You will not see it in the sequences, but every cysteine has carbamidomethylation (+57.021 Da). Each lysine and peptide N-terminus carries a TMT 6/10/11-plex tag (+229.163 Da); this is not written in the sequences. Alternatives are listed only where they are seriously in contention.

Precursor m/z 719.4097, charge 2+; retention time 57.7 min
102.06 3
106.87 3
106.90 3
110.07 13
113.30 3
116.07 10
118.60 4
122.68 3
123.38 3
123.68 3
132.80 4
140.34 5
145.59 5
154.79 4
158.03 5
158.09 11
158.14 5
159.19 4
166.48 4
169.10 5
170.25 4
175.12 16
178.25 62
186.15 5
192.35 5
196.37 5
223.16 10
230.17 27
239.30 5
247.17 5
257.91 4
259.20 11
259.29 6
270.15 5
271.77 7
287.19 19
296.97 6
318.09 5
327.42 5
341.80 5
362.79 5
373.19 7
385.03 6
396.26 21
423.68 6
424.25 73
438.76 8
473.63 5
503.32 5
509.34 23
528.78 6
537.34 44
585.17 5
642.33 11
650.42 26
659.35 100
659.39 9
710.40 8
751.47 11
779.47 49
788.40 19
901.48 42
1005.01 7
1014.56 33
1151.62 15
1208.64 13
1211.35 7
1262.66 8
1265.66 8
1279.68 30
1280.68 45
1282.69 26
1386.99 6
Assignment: GHILEPATGTGR
Posterior probability: 99%
PTMs: only the fixed ones
Formula: C59[13C]4H105N18[15N]O19
Theoretical neutral mass: 1436.7939 Da
Precursor mass error: +7.6 ppm
Bond coverage: 7 of 11
Protein's organism: Desulfitobacterium hafniense
Measured neutral mass: 1436.805 Da
Order not shown by the fragments: A7-G11
Explained peaks:
  102.06 imm E
  110.07 imm H
  158.09 y1-NH3
  169.10 internal PA
  175.12 y1
  230.17 intact tag
  259.20 a1
  270.15 internal PAT
  287.19 b1
  373.19 y4-NH3
  396.26 a2
  424.25 b2
  438.76 b6++
  509.34 a3
  537.34 b3
  642.33 y7-NH3
  650.42 b4
  659.35 y7
  710.40 precursor-H2O++
  751.47 a5
  779.47 b5
  788.40 y8
  901.48 y9
  1014.56 y10
  1151.62 y11

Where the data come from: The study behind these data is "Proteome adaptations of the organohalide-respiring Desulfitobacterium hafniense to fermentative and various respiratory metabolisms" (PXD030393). Source species: Desulfitobacterium hafniense DCB-2. The sample: strain: DCB-2; material: cells; extract: OFF-Gel peptide fraction; fraction: 09. Protein cleavage by trypsin. MS instrument: Orbitrap Fusion Lumos | fragmentation: HCD.